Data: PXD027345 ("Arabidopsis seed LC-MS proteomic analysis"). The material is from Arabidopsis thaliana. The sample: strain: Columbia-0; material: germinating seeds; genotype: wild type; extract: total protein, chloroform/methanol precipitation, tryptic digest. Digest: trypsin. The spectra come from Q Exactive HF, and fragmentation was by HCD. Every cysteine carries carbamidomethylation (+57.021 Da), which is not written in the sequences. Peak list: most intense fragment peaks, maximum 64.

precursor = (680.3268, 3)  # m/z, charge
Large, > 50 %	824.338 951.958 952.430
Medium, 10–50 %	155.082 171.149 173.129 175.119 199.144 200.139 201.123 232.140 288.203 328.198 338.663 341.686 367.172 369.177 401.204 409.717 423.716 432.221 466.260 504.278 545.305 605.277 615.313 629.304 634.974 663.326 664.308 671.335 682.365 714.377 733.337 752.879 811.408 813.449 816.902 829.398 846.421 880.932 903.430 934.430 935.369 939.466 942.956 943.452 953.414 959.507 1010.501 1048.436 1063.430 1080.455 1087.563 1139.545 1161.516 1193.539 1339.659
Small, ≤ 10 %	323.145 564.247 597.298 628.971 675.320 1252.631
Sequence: GPQQGHQILQQCCSELR (secure, 99%)
Mods: only the fixed ones; Formula: C82H135N29O28S2; Mass error: +5.5 ppm; Cleavages seen: 11 of 16; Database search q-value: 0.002; Precursor neutral mass: 2037.959 Da
Fragment matches:
y1: 175.12
y2: 288.20
y4: 504.28
y5: 664.31
y6: 824.34
y8: 1080.46
y9: 1193.54
b2: 155.08
b6: 605.28
b7: 733.34
b7(2+): 367.17
b8: 846.42
b8(2+): 423.72
b9: 959.51
b10: 1087.56
y7-NH3: 935.37
y8-NH3: 1063.43
y15-NH3(2+): 934.43
b8-NH3: 829.40
internal-QGH: 323.15